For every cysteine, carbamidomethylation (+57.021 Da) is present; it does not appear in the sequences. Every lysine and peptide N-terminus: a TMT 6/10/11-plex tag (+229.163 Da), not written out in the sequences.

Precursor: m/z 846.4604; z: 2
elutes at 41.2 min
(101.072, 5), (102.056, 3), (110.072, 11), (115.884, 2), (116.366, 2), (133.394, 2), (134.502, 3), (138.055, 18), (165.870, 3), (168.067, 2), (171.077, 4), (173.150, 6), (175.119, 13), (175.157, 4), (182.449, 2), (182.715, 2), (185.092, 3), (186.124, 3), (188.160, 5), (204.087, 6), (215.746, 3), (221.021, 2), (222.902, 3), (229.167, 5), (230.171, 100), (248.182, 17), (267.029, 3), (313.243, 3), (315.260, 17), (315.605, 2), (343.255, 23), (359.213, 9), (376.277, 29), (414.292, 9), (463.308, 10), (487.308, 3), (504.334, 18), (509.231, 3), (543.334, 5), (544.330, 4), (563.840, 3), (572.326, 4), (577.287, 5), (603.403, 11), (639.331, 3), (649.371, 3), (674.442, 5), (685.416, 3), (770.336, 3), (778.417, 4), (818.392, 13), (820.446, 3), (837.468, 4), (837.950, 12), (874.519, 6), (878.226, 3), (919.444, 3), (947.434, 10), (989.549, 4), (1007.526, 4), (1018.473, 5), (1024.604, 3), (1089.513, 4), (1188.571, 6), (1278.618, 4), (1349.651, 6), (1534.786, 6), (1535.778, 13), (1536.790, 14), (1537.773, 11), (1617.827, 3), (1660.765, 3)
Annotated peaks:
* 101.072 = imm. Q
* 102.056 = imm. E
* 230.171 = whole tag
* 315.260 = a1
* 343.255 = b1
* 376.277 = y1
* 414.292 = b2
* 487.308 = y2-NH3
* 504.334 = y2
* 543.334 = b3
* 603.403 = y3
* 674.442 = y4
* 818.392 = b5
* 837.950 = precursor-NH3++
* 874.519 = y6
* 919.444 = a6
* 947.434 = b6
* 989.549 = y7
* 1018.473 = b7
* 1089.513 = b8
* 1188.571 = b9
* 1278.618 = y9
* 1349.651 = y10
Best candidate: IAECDEAAVQK (confidence 99%)
Elemental formula: C66[13C]8H124N16[15N]2O24S
Theoretical neutral mass: 1690.8966 Da
Mass error: +5.7 ppm
Source protein: HECT domain containing 3 (HECTD3, I3KPR5)
Measured neutral mass: 1690.906 Da

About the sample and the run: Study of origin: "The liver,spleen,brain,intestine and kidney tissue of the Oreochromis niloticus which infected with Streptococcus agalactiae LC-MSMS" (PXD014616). The biological source of the sample is Oreochromis niloticus niloticus. Sample conditions: fraction: 5. For digestion, trypsin was used. Instrument: Q Exactive; fragmentation: HCD.